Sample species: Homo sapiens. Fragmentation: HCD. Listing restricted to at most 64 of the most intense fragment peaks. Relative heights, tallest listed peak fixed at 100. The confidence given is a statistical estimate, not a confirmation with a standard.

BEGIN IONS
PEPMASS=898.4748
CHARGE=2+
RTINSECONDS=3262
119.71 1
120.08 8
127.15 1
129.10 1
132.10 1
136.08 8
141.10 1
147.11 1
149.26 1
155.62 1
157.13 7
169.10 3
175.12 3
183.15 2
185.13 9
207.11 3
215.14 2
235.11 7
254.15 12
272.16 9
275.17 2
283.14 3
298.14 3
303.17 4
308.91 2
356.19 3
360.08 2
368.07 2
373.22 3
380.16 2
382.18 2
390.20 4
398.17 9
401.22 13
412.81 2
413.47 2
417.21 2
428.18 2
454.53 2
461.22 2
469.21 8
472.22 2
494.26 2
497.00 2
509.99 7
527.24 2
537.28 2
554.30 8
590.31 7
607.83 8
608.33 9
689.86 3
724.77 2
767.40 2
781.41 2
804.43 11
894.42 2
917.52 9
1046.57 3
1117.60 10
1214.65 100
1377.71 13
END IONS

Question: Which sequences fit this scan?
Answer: ALSFYPAEITLTWQR, probability 0.99

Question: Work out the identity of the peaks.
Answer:
- 175.12: y1
- 590.31: y4
- 804.43: y6
- 917.52: y7
- 1046.57: y8
- 1117.60: y9
- 1214.65: y10
- 607.83: y10 2+
- 1377.71: y11
- 185.13: b2
- 272.16: b3
- 254.15: b3-H2O
- 401.22: b4-H2O
- 157.13: a2
- 141.10: int. PA-CO
- 169.10: int. PA
- 207.11: int. SF-CO
- 215.14: int. IT
- 235.11: int. SF
- 298.14: int. PAE
- 380.16: int. SFY-H2O
- 398.17: int. SFY
- 120.08: imm. F
- 136.08: imm. Y
- 608.33: y10 2+ isotope

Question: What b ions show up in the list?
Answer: b2 and b3.

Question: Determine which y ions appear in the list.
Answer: y1, y4, y6, y7, y8, y9, y10 and y11.

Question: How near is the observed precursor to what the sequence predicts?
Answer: That is an error of +2.5 ppm, since the calculated m/z is 898.4725.

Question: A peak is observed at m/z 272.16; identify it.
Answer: At m/z 272.16 the ion is b3, which denotes the first 3 residues (ALS), charge 1+.